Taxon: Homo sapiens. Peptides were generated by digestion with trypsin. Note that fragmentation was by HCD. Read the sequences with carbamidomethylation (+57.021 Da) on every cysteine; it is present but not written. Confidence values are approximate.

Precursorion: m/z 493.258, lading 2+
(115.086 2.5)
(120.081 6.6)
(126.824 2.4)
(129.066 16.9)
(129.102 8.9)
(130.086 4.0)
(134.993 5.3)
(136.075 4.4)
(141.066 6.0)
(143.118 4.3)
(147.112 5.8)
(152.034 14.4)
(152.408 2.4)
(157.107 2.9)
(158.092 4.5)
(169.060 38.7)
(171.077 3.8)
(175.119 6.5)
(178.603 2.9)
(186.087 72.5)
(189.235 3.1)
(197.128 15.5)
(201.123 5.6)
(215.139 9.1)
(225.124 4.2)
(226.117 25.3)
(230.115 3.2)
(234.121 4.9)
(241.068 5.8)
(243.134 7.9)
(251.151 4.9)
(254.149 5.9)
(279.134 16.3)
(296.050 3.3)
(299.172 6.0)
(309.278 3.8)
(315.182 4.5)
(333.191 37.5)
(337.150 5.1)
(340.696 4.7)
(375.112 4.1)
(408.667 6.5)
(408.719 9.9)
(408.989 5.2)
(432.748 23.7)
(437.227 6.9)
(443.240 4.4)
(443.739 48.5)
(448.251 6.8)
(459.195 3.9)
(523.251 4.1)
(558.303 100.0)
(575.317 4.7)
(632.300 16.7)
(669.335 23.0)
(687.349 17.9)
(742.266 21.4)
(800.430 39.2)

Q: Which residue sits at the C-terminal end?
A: Lysine, symbol K.

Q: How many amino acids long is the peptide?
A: Residues: 8.

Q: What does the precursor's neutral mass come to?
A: Evaluating 2 × (m/z − 1.00728) gives 984.501 Da.

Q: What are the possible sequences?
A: GQLEPQWK [0.99]

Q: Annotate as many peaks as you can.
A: y1-H2O 129.102, y1-NH3 130.086, y1 147.112, a2 158.092, b2-NH3 169.060, b2 186.087, int LE-CO 215.139, int LE-H2O 225.124, int PQ 226.117, int LE 243.134, b3 299.172, y2-H2O 315.182, y2 333.191, y3-H2O 443.240, y4 558.303, y5-H2O 669.335, y5 687.349, y6 800.430

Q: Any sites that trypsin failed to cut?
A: No, none.

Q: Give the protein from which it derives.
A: Polyamine deacetylase HDAC10 (HDAC10, Q969S8), residues 652 to 659.

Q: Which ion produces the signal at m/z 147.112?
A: The ion y1 accounts for m/z 147.112: the last residue (K), charge 1+.